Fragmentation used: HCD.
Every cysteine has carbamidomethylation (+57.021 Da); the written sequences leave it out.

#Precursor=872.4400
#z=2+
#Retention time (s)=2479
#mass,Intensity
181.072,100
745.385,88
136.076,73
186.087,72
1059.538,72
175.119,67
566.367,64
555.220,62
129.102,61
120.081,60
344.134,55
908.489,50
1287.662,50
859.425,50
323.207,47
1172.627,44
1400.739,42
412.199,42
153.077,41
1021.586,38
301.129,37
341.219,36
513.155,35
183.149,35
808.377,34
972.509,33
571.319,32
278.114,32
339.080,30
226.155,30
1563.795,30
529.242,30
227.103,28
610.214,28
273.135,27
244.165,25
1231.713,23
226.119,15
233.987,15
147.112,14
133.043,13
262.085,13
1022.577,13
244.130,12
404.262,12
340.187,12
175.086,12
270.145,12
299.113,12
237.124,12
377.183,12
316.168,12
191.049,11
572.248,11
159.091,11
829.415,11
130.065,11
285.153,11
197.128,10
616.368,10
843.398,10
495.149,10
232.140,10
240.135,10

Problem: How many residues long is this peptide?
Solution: Residues: 15.

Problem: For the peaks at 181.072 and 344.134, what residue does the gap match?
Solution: Gap of 163.062 observed, consistent with residue mass 163.063 for tyrosine (Y).

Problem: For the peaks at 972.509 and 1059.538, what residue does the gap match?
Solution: The observed gap, 87.029, agrees with the residue mass of serine (S), 87.032.

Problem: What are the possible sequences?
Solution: [Carbamyl]-HYLDLSLNPSGEVTR
Conf.: high, 99%

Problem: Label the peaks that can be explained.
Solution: 175.12 is y1, 745.39 is y7, 859.43 is y8, 972.51 is y9, 1059.54 is y10, 1172.63 is y11, 1287.66 is y12, 1400.74 is y13, 1563.80 is y14, 181.07 is b1, 344.13 is b2, 572.25 is b4, 153.08 is a1, 136.08 is imm. Y

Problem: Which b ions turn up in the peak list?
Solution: b1, b2 and b4.